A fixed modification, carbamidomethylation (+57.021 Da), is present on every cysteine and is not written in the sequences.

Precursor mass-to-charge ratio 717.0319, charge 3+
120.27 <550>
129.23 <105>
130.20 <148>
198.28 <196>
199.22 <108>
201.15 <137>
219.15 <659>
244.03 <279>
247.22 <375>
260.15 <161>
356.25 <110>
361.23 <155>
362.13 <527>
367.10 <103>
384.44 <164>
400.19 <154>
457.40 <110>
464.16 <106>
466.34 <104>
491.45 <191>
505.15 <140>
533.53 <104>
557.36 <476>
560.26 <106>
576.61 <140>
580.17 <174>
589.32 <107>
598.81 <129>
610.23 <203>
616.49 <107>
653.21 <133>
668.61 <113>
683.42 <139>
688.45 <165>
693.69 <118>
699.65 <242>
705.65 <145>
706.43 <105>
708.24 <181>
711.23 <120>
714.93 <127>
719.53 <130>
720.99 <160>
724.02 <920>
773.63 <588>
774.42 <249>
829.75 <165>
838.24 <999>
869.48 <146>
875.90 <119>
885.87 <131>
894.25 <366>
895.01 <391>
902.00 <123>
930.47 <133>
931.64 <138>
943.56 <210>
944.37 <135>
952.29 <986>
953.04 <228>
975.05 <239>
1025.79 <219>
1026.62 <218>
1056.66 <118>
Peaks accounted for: 260.15 -> y2 +LK; 361.23 -> y3 +T; 580.17 -> y10^2; 688.45 -> y12^2 +SE; 724.02 -> y13^2 +A; 773.63 -> y14^2 +V; 838.24 -> y15^2 +E; 894.25 -> y16^2 +L; 952.29 -> y17^2 +D; 1025.79 -> y18^2 +F; 247.22 -> b2 +VF; 362.13 -> b3 +D; 219.15 -> a2; 711.23 -> prec-H2O^3; 120.27 -> imm. F
Likeliest peptide: VFDLEVASENREQAEATLK 0.99
Modified residues: none
Precursor mass error: +1.9 ppm
Matched intensity: 47%
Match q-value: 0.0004
Protein's organism: Methylorubrum extorquens
Observed mass: 2148.074 Da

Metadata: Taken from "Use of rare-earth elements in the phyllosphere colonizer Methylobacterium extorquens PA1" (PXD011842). organism=Methylorubrum extorquens PA1. The peptides come from proteins digested with trypsin. Setup: Orbitrap Fusion, HCD. Fragment m/z values are accurate only to about 0.5.